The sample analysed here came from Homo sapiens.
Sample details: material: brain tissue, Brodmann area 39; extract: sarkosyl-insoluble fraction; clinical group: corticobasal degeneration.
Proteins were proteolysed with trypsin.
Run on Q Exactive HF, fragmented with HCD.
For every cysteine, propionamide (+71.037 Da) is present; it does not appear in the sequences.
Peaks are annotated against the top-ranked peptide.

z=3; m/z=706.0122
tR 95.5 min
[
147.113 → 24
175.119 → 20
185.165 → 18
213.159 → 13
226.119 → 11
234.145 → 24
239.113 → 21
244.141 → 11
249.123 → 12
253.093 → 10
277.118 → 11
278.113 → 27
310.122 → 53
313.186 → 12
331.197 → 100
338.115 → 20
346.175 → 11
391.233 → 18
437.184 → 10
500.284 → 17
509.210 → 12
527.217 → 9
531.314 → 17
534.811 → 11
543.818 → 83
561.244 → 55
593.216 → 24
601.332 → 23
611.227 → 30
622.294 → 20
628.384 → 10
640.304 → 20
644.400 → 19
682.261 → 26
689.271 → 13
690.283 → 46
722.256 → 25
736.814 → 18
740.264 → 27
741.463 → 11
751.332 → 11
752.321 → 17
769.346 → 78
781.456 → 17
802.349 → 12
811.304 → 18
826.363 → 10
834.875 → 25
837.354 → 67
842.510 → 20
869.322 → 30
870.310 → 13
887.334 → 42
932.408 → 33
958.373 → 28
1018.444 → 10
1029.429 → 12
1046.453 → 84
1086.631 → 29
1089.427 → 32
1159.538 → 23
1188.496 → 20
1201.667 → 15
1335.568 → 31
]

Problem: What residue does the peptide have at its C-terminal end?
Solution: Lysine (K).

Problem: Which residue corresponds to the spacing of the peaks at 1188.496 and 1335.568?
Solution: Between the peaks lies a gap of 147.072, matching phenylalanine (F), for which the residue mass is 147.068.

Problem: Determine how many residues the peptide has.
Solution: 18 residues.

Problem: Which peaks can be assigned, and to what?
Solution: 147.113 (y(1) +K), 234.145 (y(2) +S), 331.197 (y(3) +P), 531.314 (y(5) +TV), 644.400 (y(6) +L), 781.456 (y(7) +H), 391.233 (y(7)++), 338.115 (b(2) +CY), 437.184 (b(3) +V), 689.271 (b(5) +DH), 802.349 (b(6) +L), 1089.427 (b(9) +DGD), 1188.496 (b(10) +V), 1335.568 (b(11) +F), 736.814 (b(12)++ +H), 313.186 (y(3)-H2O), 834.875 (b(14)-H2O++), 310.122 (a(2))

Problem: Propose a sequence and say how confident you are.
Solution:
- CYVDHLDGDVFHLTVPSK (very strong)